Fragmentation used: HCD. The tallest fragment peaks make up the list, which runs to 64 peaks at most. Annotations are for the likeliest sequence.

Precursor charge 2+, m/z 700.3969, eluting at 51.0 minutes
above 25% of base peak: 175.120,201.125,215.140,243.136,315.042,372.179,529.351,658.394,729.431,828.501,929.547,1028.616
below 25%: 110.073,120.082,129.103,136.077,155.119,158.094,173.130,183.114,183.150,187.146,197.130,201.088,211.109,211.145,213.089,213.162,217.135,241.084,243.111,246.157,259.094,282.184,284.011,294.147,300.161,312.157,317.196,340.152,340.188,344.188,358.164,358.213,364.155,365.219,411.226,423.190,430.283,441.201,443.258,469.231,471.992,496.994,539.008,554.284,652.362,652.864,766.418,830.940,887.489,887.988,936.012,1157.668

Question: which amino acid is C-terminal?
Arginine, written R.

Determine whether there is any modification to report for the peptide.
No.

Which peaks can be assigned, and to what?
y1-NH3+ at 158.094, internal-VT-CO at 173.130, y1+ at 175.120, internal-VT-H2O at 183.114, internal-AE at 201.088, internal-VT at 201.125, internal-VL at 213.162, a2+ at 215.140, internal-EE-H2O at 241.084, b2+ at 243.136, y2+ at 246.157, internal-EE at 259.094, y3+ at 317.196, internal-EEV-H2O at 340.152, a3+ at 344.188, internal-EEV at 358.164, y7++ at 365.219, b3+ at 372.179, y4+ at 430.283, y5+ at 529.351, b5-H2O+ at 554.284, y6+ at 658.394, y7+ at 729.431, y8+ at 828.501, y9+ at 929.547, y10+ at 1028.616, y11+ at 1157.668

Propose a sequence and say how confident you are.
LEEVTVAEVLAAR
Estimated confidence: very high

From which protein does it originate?
Arylsulfatase A (ARSA, P15289), residues 102 to 114.

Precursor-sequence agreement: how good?
m/z calculated: 700.3932. Resulting error: +5.3 ppm.

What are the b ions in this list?
b2 and b3.

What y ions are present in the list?
y1, y2, y3, y4, y5, y6, y7, y8, y9, y10 and y11.